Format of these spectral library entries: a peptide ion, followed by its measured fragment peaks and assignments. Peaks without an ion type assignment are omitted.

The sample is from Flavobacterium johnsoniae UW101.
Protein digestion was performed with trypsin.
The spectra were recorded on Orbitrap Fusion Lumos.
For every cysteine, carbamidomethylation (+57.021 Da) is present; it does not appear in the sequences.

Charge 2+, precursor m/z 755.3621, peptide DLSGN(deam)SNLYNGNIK
129.102 3 y1-H2O
130.086 4 y1-NH3
145.060 4 int SG
147.112 8 y1
201.123 100 a2
202.082 2 int SN
228.134 2 int NL
229.118 34 b2
260.087 10 int SGN(deam)
260.197 6 y2
286.114 3 int NGN
298.139 4 b3-H2O
315.166 2 int SNL
316.150 7 b3
347.119 3 int SGN(deam)S
355.161 4 b4-H2O
357.213 2 y3-NH3
373.171 3 b4
374.240 4 y3
399.199 2 int NGNI
431.261 22 y4
449.177 4 int YNGN
470.188 5 b5-H2O
528.278 6 y5-NH3
545.304 28 y5
557.220 5 b6-H2O
671.263 2 b7-H2O
691.341 4 y6-NH3
708.367 49 y6
802.356 3 b8
804.426 2 y7-NH3
821.451 21 y7
918.466 3 y8-NH3
935.492 15 y8
1005.500 5 y9-NH3
1022.524 23 y9
1120.525 3 y10-NH3
1137.550 12 y10
1176.562 2 y11-H2O
1177.547 5 y11-NH3
1194.571 25 y11
1263.592 4 y12-H2O
1264.582 9 y12-NH3
1281.603 32 y12
Conf.: good

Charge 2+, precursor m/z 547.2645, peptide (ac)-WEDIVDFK
120.081 19 immonium F
129.102 37 y1-H2O
130.086 15 y1-NH3
147.113 39 y1
201.102 100 a1
229.118 6 int DI
276.171 11 y2-H2O
294.181 90 y2
328.187 5 int DIV
330.145 70 a2
358.140 34 b2
392.181 4 y3-NH3
409.209 20 y3
443.215 5 int DIVD
473.167 88 b3
508.276 10 y4
558.257 10 a4
586.252 29 b4
621.359 6 y5
736.388 33 y6
782.330 5 b6-H2O
800.346 16 b6
865.431 18 y7
Conf.: good